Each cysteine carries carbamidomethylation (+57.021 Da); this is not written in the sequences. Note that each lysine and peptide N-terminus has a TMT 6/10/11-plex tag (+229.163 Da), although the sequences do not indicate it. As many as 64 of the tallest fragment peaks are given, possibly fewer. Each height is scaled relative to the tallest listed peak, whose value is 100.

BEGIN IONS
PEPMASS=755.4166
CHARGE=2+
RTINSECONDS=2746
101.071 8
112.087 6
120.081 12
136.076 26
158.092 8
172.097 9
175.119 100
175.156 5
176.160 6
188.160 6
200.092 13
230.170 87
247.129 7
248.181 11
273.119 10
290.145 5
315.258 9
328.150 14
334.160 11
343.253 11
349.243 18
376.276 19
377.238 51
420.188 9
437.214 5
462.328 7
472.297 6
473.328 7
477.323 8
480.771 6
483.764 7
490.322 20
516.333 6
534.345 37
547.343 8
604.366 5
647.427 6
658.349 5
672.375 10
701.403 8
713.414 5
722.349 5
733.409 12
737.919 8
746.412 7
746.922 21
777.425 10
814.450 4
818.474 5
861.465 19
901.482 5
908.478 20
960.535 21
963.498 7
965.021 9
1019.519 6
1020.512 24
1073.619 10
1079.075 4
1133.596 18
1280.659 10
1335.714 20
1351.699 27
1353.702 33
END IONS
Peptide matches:
1) FIGGEQVLFDR | firm
Molecular formula: C67[13C]4H109N16[15N]O19
Monoisotopic mass: 1508.8190 Da
Precursor error: -0.2 ppm
Cleavages seen: 10 of 10
Organism: Oceanidesulfovibrio marinus
Explained peaks: {"Q immonium": 101.071, "R-NH3 immonium": 112.087, "F immonium": 120.081, "y1-NH3": 158.092, "y1": 175.119, "intact tag": 230.170, "y2-NH3": 273.119, "y2": 290.145, "a1": 349.243, "b1": 377.238, "y3-NH3": 420.188, "y3": 437.214, "a2": 462.328, "b2": 490.322, "b3": 547.343, "b4": 604.366, "b5": 733.409, "p-H2O(2+)": 746.412, "y6": 777.425, "b6": 861.465, "b7": 960.535, "y8": 963.498, "y9": 1020.512, "b8": 1073.619, "y10": 1133.596, "b10": 1335.714}

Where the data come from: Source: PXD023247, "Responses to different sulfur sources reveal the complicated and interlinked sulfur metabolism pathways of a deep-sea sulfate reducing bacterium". Biological source: Oceanidesulfovibrio marinus. Experimental condition: run type: fraction series; strain: CS1; material: cells. The proteins underwent trypsin digestion. Recorded with HCD fragmentation (instrument: Q Exactive Plus).